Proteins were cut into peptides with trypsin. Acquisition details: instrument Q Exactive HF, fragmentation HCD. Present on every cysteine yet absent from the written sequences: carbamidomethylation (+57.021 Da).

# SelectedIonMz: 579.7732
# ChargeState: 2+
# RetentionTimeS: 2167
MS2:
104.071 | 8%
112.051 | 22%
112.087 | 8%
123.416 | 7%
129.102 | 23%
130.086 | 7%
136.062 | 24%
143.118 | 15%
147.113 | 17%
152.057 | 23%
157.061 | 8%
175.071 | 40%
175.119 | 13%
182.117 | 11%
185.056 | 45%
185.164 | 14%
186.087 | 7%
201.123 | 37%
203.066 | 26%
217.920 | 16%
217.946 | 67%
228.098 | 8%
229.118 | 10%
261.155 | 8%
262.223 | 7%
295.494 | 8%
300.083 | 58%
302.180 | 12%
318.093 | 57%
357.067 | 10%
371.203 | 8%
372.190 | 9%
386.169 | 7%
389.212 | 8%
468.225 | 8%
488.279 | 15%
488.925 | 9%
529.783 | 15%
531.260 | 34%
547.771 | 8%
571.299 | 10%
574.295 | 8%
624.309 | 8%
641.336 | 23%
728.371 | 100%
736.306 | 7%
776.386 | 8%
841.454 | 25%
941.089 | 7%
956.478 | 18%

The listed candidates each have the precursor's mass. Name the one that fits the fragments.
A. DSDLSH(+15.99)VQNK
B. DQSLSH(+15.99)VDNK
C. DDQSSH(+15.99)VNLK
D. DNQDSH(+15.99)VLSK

DSDLSH(+15.99)VQNK, choice A. Matched ions (b and y): 10 for A, 2 for B, 1 for C and 1 for D.

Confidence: 90%
What each peak is: 147.11 is y(1) | 261.16 is y(2) | 389.21 is y(3) | 488.28 is y(4) | 641.34 is y(5) | 728.37 is y(6) | 841.45 is y(7) | 956.48 is y(8) | 203.07 is b(2) | 318.09 is b(3) | 129.10 is y(1)-H2O | 130.09 is y(1)-NH3 | 371.20 is y(3)-H2O | 372.19 is y(3)-NH3 | 624.31 is y(5)-NH3 | 185.06 is b(2)-H2O | 300.08 is b(3)-H2O | 175.07 is a(2) | 201.12 is int. LS | 229.12 is int. DL